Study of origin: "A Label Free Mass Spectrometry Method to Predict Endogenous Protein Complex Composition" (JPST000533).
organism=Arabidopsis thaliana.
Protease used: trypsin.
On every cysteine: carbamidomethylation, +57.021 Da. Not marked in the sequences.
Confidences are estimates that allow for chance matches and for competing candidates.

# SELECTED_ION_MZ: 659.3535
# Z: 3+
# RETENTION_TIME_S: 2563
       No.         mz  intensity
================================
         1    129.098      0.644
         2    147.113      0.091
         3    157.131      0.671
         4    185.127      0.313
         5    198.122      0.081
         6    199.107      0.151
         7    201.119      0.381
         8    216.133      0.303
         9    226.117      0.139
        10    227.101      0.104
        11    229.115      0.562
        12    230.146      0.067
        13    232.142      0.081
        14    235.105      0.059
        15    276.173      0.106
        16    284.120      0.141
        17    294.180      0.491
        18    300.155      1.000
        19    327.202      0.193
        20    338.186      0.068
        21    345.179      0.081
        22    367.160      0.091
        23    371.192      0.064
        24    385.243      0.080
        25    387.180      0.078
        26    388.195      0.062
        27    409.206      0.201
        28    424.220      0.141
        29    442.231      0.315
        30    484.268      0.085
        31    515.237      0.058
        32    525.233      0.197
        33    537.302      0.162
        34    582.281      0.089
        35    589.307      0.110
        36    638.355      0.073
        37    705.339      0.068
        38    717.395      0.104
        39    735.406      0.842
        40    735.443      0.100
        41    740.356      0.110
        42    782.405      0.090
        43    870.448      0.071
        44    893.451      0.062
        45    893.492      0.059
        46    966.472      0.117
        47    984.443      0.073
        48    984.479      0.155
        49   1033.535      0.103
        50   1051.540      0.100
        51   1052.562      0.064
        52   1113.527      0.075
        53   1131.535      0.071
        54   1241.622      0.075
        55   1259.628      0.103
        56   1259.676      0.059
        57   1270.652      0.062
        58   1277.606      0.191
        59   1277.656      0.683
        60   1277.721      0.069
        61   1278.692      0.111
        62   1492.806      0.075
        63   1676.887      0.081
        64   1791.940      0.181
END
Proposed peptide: ALDLASKPEGTGTPTKDFK
Probability correct: 0.99
Alternative assignments: n/a
Molecular formula: C87H142N22O30
Theoretical neutral mass: 1975.0262 Da
Explained intensity: 59%
Cleavages seen: 12 of 18
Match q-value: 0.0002
Order not shown by the fragments: A1-L2, S6-K7, P8-E9, G10-T13
Explained peaks: b3 at 300.155; y6 at 735.406; y12 at 1277.656; a2 at 157.131; y2 at 294.180; int(SKPE) at 442.231; b2 at 185.127; int(SK) at 216.133; y3 at 409.206; int(PTK) at 327.202; y17 at 1791.940; y4 at 537.302; int(TP) at 199.107; int(PE) at 227.101; y6-H2O at 717.395; y12-H2O at 1259.628; y10-H2O at 1033.535; y10 at 1051.540; y1 at 147.113; y15++ at 782.405; y11-NH3++ at 582.281; b5 at 484.268; int(SK-H2O) at 198.122; int(TKD) at 345.179; y16 at 1676.887; b13 at 1241.622; y5 at 638.355